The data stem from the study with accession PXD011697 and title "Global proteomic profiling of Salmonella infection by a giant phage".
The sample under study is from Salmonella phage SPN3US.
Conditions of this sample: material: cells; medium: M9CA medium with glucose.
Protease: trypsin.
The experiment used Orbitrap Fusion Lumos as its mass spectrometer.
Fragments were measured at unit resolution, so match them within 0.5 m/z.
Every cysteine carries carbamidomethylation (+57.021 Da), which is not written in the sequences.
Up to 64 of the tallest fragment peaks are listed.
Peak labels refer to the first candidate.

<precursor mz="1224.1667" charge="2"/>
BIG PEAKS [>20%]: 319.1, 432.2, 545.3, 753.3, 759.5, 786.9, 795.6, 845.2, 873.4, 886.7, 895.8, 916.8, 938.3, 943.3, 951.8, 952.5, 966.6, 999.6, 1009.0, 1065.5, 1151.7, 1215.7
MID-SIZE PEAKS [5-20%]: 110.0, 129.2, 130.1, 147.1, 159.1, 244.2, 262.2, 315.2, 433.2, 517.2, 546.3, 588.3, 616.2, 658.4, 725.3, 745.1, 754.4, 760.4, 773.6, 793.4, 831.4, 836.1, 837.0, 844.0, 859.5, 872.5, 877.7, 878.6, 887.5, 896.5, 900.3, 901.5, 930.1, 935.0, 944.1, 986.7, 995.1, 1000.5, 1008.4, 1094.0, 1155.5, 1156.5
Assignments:
| m/z | ion |
|---|---|
| 147.1 | y1 +K |
| 262.2 | y2 +D |
| 319.1 | y3 +G |
| 432.2 | y4 +L |
| 545.3 | y5 +L |
| 658.4 | y6 +L |
| 759.5 | y7 +T |
| 916.8 | y16^2+ |
| 244.2 | b2 +WG |
| 315.2 | b3 +A |
| 517.2 | b5 +SD |
| 616.2 | b6 +V |
| 753.3 | b7 +H |
| 900.3 | b8 +F |
| 1155.5 | b10 +VR |
| 795.6 | b14^2+ |
| 845.2 | b15^2+ +V |
| 895.8 | b16^2+ +T |
| 952.5 | b17^2+ +L |
| 1009.0 | b18^2+ +L |
| 129.2 | y1-18 |
| 588.3 | a6 |
| 872.5 | a8 |
| 725.3 | a7 or y13^2+ |
| 110.0 | imm(H) |
| 433.2 | y4 iso1 |
| 546.3 | y5 iso1 |
| 760.4 | y7 iso1 |
| 901.5 | b8 iso1 |
Top candidate: WGASDVHFVRPVHTVTLLLGDK - almost certain
Mods: none; Formula: C113H175N31O30; Calculated monoisotopic mass: 2446.3121 Da; Precursor mass error: +2.8 ppm; Cleavages seen: 15 of 21; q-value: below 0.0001